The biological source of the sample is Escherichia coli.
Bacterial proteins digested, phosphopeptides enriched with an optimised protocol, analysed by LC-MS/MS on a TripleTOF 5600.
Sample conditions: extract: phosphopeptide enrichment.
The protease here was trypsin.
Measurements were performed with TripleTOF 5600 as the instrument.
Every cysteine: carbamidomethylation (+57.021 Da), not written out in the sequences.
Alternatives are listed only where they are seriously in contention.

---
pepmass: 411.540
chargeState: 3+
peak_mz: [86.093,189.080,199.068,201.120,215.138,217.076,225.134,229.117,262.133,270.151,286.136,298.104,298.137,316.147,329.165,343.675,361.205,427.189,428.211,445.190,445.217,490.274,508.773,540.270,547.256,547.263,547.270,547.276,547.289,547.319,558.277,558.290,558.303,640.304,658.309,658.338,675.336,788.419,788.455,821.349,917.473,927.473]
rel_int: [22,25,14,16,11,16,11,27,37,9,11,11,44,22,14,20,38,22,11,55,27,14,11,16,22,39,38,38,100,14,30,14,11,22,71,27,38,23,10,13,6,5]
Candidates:
#1 DTVEIQGEVDK [99%]
Modified residues: none
Formula: C51H85N13O22
Calculated monoisotopic mass: 1231.5932 Da
Bonds covered: 6 of 10
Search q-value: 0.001
Source protein: Protein YgiW (ygiW, P0ADU6)
Taxon: Escherichia coli
Peaks accounted for: 361.205: y3+ | 547.270: y5+ | 675.336: y6+ | 788.419: y7+ | 917.473: y8+ | 508.773: y9++ | 316.147: b3+ | 445.190: b4+ | 558.277: b5+ | 658.309: y6-NH3+ | 329.165: y6-H2O++ | 199.068: b2-H2O+ | 298.137: b3-H2O+ | 427.189: b4-H2O+ | 540.270: b5-H2O+ | 229.117: internal-VE | 428.211: internal-EIQG